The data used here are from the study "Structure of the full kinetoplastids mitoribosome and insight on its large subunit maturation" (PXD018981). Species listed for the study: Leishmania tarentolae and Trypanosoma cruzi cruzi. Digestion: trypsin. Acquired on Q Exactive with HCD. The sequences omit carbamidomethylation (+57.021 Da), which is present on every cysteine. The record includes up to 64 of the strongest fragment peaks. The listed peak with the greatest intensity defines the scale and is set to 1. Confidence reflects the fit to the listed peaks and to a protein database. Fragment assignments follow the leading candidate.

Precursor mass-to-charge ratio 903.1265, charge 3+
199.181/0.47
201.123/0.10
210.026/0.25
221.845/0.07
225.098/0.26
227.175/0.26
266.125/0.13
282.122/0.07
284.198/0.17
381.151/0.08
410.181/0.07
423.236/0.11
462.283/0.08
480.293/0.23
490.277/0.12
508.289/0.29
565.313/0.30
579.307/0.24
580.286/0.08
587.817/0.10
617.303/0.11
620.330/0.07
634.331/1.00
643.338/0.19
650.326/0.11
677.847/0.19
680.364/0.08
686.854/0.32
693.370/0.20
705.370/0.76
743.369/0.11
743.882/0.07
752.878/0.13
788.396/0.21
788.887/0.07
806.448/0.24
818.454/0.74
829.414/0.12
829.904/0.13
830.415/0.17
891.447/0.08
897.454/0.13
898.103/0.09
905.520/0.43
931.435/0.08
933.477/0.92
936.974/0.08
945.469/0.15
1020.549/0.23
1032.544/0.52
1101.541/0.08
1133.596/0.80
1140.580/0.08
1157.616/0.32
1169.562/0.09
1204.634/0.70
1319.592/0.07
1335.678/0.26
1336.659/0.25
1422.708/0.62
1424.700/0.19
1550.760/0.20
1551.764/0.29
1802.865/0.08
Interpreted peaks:
y3+: 423.236
y5+: 634.331
y6+: 705.370
y7+: 818.454
y8+: 933.477
y9+: 1032.544
y10+: 1133.596
y11+: 1204.634
y12+: 1335.678
y13+: 1422.708
y14+: 1550.760
y16+: 1802.865
b2+: 227.175
b3+: 284.198
b5+: 508.289
b6+: 565.313
b8+: 693.370
b9+: 806.448
b10+: 905.520
b11+: 1020.549
b12+: 1157.616
b12++: 579.307
b13++: 643.338
b14++: 686.854
b19++: 945.469
y5-NH3+: 617.303
b5-H2O+: 490.277
b12-NH3+: 1140.580
b14-H2O++: 677.847
b15-H2O++: 743.369
b17-H2O++: 829.414
b17-NH3++: 829.904
a2+: 199.181
a5+: 480.293
precursor-NH3+++: 897.454
internal TV: 201.123
internal SH: 225.098
internal HQ: 266.125
internal GSH: 282.122
internal N[Deamidated]HQ: 381.151
y14+ isotope: 1551.764
Best match: ILGSHGAGLVN[Deamidated]HQSMATVDIAPNFTR
Match confidence: 0.98
Elemental formula: C117H187N35O37S
Intensity explained: 83%
Backbone bonds with an ion: 19 of 25
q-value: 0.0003
From protein: Uncharacterized protein (LtaPh_2706400, A0A640KK59)
Species: Leishmania tarentolae
Measured neutral mass: 2706.358 Da
Residues the ladder does not order: S4-H5, A7-G8, P22-N23, F24-R26